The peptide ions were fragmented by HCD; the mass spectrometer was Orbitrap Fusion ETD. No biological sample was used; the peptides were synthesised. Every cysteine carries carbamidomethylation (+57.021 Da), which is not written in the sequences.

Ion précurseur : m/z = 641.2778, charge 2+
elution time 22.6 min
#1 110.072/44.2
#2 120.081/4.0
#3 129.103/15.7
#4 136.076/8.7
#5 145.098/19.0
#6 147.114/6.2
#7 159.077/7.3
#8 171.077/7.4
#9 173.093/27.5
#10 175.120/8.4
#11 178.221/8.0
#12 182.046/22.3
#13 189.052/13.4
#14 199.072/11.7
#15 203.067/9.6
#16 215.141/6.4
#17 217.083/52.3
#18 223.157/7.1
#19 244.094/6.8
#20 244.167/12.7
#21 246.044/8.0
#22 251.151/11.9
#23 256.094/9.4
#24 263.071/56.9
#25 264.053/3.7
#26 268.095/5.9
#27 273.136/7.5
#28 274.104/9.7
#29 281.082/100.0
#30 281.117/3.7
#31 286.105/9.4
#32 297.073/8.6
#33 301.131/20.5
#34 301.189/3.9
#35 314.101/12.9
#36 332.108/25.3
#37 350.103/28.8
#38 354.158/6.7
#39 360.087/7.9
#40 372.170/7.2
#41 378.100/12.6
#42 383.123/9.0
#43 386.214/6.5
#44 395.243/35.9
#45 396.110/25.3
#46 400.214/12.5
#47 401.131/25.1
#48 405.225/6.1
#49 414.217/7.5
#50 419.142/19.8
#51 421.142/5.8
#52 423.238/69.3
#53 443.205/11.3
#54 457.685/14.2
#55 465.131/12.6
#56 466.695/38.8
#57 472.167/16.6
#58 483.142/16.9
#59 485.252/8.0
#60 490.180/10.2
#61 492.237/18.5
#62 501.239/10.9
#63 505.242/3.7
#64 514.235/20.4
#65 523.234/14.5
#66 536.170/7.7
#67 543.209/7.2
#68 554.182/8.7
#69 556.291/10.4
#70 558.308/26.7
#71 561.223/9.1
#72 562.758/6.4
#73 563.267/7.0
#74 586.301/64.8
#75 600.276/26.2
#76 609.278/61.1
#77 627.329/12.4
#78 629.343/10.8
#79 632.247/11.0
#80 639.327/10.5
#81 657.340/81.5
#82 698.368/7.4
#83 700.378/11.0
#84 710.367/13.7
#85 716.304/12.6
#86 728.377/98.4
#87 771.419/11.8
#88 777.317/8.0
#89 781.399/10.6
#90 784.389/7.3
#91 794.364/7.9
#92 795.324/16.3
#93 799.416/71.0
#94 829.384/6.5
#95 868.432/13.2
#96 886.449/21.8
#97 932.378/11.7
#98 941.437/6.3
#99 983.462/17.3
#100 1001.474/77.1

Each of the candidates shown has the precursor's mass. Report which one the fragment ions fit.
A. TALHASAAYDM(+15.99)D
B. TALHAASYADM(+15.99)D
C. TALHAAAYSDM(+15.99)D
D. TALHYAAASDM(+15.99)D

Answer: D
Match counts for b and y ions: 7 for A, 7 for B, 10 for C and 14 for D.

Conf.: 0.99
Matched peaks: 110.072 Imm-H, 136.076 Imm-Y, 145.098 a2, 159.077 internal-AS, 173.093 b2, 203.067 internal-SD, 217.083 y2-CH4SO, 223.157 internal-LH-CO, 251.151 internal-LH, 256.094 internal-ASD-H2O, 263.071 y2-H2O, 273.136 internal-HY-CO, 274.104 internal-ASD, 281.082 y2, 301.131 internal-HY, 332.108 y3-CH4SO, 350.103 internal-SDM(+15.99), 372.170 internal-HYA, 378.100 y3-H2O, 395.243 a4, 396.110 y3, 400.214 b8(2+), 405.225 b4-H2O, 414.217 internal-LHY, 419.142 y4-CH4SO, 421.142 internal-ASDM(+15.99), 423.238 b4, 443.205 internal-HYAA, 465.131 y4-H2O, 483.142 y4, 485.252 internal-ALHY, 490.180 y5-CH4SO, 492.237 b10-H2O(2+), 501.239 b10(2+), 536.170 y5-H2O, 554.182 y5, 558.308 a5, 561.223 y6-CH4SO, 586.301 b5, 609.278 p-CH4SO(2+), 629.343 a6, 632.247 y7-CH4SO, 639.327 b6-H2O, 657.340 b6, 700.378 a7, 710.367 b7-H2O, 728.377 b7, 771.419 a8, 781.399 b8-H2O, 795.324 y8-CH4SO, 799.416 b8, 868.432 b9-H2O, 886.449 b9, 932.378 y9-CH4SO, 983.462 b10-H2O, 1001.474 b10